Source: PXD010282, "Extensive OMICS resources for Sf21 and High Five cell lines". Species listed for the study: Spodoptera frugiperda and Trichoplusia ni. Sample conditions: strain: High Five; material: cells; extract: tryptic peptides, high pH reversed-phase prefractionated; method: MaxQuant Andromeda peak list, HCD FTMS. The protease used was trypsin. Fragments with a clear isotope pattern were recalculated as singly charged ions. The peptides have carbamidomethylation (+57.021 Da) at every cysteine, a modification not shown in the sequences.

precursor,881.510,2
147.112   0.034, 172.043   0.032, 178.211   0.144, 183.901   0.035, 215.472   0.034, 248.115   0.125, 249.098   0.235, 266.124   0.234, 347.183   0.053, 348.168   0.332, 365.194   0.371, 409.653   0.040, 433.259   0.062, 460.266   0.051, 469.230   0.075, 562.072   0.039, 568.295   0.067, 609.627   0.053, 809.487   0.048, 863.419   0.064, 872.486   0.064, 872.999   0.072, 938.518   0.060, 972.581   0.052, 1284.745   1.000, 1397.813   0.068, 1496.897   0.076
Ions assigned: [(147.112, "y1 +K"), (1284.745, "y11"), (1397.813, "y12 +I"), (1496.897, "y13 +V"), (266.124, "b2 +QH"), (365.194, "b3 +V"), (248.115, "b2-H2O"), (249.098, "b2-NH3"), (347.183, "b3-H2O"), (348.168, "b3-NH3"), (460.266, "b4-H2O"), (872.999, "p-NH3^2"), (469.230, "internal PLEE"), (568.295, "internal PLEEV")]
Possible sequences:
1. QHVIPLEEVKLESLK - 90%
PTMs: none
Cleavages seen: 4 of 14
Neutral mass: 1761.005 Da